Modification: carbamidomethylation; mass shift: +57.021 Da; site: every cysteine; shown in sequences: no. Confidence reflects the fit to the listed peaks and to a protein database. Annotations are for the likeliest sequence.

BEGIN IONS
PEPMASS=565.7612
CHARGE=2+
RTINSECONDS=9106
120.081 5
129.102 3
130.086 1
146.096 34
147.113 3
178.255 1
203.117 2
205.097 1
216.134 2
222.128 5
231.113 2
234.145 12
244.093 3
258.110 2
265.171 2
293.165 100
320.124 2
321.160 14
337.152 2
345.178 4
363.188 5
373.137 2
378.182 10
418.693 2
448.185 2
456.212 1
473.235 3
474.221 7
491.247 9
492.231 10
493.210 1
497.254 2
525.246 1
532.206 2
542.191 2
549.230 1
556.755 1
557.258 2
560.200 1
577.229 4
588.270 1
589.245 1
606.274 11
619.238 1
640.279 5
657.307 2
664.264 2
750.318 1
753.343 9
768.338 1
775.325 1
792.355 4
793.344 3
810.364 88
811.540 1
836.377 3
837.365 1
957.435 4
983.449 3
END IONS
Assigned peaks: imm F (120.08), y1-H2O (129.10), y1-NH3 (130.09), a1 (146.10), y1 (147.11), internal FG (205.10), y2-H2O (216.13), y2 (234.15), internal DQ (244.09), internal QE (258.11), a2 (293.17), internal GFD (320.12), b2 (321.16), y3-H2O (345.18), y3 (363.19), internal DQE (373.14), b3 (378.18), internal GFDQ (448.19), y4-H2O (473.24), y4-NH3 (474.22), y4 (491.25), a4 (497.25), b4 (525.25), prec-H2O^2 (556.76), y5-NH3 (589.25), y5 (606.27), b5 (640.28), y6 (753.34), b6 (768.34), y7-H2O (792.36), y7-NH3 (793.34), y7 (810.36), y8 (957.44)
Match: (+26)-FFGFDQESK 65%

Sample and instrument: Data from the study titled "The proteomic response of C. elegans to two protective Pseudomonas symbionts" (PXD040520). The sample analysed here came from Caenorhabditis elegans. Sample details: material: whole body; genotype: wild type; treatment: Escherichia coli OP50 (control); time: 12 h post L4 (young adult); medium: peptone-free medium plates. Digestion enzyme: trypsin. Fragment spectra were generated by HCD and measured on Orbitrap Fusion Lumos.